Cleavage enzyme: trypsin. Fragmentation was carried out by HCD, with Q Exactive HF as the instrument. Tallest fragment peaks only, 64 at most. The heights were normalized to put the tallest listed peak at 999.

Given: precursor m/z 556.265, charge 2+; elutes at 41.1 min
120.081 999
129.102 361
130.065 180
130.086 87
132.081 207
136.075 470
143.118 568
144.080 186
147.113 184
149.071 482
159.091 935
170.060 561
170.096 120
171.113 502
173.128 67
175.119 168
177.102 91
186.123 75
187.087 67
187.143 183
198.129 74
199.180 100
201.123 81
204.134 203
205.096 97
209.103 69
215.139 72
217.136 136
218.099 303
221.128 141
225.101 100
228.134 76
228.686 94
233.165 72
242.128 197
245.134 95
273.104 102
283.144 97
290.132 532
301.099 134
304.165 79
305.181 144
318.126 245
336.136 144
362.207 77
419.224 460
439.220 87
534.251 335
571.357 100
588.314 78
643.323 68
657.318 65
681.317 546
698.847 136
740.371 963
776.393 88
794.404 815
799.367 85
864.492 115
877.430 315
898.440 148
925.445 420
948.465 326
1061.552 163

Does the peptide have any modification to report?
None.

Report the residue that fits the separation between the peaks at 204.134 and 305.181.
They sit 101.047 apart, and that matches threonine (T) (residue mass 101.048).

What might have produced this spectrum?
WMLFDGGTGK (99%)

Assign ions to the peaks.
{"147.113": "y1", "204.134": "y2", "305.181": "y3", "362.207": "y4", "419.224": "y5", "534.251": "y6", "681.317": "y7", "794.404": "y8", "925.445": "y9", "318.126": "b2", "129.102": "y1-H2O", "130.086": "y1-NH3", "186.123": "y2-H2O", "776.393": "y8-H2O", "290.132": "a2", "120.081": "immonium F", "159.091": "immonium W"}
Probable co-eluting peptide: VAVGFMLAHPYGFTR [z=3] - b2 171.113, y1 175.119, y5 643.323, y6 740.371, y7 877.430, y8 948.465, y9 1061.552